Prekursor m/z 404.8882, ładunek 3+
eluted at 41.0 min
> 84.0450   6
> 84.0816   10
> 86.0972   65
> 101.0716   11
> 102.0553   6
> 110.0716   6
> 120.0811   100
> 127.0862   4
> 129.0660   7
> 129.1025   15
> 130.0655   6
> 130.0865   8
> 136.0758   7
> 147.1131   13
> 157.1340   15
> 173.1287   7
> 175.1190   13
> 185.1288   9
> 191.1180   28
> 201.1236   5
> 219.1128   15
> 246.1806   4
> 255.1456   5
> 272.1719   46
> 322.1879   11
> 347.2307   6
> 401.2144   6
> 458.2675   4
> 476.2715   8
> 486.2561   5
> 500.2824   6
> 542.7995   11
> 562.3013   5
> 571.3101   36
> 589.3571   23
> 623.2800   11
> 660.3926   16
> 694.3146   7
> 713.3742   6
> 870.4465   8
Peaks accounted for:
mz,ion
175.1190,y1 +R
272.1719,y2 +P
401.2144,y3 +E
500.2824,y4 +V
486.2561,y7++ +RWE
542.7995,y8++ +I
571.3101,y9++ +G
129.0660,b2 +AG
713.3742,b6
255.1456,y2-NH3
562.3013,y9-H2O++
191.1180,b4-NH3++
101.0716,a2
84.0450,E-H2O immonium
86.0972,L/I immonium
102.0553,E immonium
What it could be:
#1 AGIRWEVEPR - 0.99
Formula: C54H85N17O15; Calculated monoisotopic mass: 1211.6411 Da; Share of listed intensity explained: 45%; Backbone bonds with an ion: 7 of 9; Observed mass: 1211.643 Da; Residues whose order the peaks leave open: R4-E6
Likely also present: FAIETVK (2+), giving y1 147.1131, b2 219.1128, y2 246.1806, y3 347.2307, y4 476.2715, y5 589.3571, y6 660.3926

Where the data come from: The sample was sourced from Homo sapiens. Experimental condition: strain: HEK293; material: cell lysate; extract: GFP-Trap affinity pull-down. Protease used: trypsin. The mass spectrometer used was Q Exactive HF-X, with HCD as the fragmentation method.